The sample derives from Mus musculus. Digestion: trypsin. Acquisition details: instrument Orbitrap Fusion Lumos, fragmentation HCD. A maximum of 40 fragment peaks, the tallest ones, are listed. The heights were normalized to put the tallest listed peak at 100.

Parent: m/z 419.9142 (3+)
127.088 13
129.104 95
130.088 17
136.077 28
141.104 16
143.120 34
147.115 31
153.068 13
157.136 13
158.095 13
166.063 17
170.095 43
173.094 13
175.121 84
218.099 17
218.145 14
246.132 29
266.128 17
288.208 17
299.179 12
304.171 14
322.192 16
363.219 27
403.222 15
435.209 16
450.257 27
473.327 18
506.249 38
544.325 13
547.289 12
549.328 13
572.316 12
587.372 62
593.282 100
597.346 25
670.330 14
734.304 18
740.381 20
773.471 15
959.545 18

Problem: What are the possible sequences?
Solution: GLKGESVNK[+57.0215]LR
Match confidence: 90%
Also possible: -

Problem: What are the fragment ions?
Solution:
175.121: y1
587.372: y4
143.120: a2
363.219: y9+++
473.327: y3
959.545: y8
288.208: y2
141.104: b3-H2O++
773.471: y6
544.325: y9++
158.095: y1-NH3
572.316: b6